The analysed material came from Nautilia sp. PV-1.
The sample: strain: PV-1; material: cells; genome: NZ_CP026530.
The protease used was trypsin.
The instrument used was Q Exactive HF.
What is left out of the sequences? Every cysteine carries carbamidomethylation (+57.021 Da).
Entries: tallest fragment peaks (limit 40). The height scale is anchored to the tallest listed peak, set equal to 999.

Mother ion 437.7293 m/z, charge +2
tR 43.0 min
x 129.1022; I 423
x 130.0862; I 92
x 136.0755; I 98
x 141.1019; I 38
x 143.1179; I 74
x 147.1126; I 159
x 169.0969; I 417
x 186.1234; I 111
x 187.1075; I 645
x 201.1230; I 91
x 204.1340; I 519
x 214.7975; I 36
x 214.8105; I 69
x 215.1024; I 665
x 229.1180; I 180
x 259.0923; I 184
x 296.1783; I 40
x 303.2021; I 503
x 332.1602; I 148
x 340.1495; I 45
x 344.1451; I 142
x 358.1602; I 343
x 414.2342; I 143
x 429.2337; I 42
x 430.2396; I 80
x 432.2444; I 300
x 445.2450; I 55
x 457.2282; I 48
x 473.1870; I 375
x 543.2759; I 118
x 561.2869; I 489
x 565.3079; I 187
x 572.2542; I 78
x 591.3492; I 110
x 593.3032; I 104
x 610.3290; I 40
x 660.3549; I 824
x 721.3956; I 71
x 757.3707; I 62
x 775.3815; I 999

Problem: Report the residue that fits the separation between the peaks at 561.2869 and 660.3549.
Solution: Peak-to-peak difference 99.0680; matches valine (V), residue mass 99.0684.

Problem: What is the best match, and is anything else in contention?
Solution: VDVEEVGK
Match probability: 99%

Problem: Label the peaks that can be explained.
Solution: 129.1022 = y1-H2O, 130.0862 = y1-NH3, 147.1126 = y1, 186.1234 = y2-H2O, 187.1075 = a2, 201.1230 = VE-CO internal, 204.1340 = y2, 215.1024 = b2, 229.1180 = VE internal, 259.0923 = EE internal, 303.2021 = y3, 340.1495 = VEE-H2O internal, 344.1451 = DVE internal, 358.1602 = VEE internal, 414.2342 = y4-H2O, 432.2444 = y4, 457.2282 = VEEV internal, 473.1870 = DVEE internal, 543.2759 = y5-H2O, 561.2869 = y5, 572.2542 = b5, 660.3549 = y6, 757.3707 = y7-H2O, 775.3815 = y7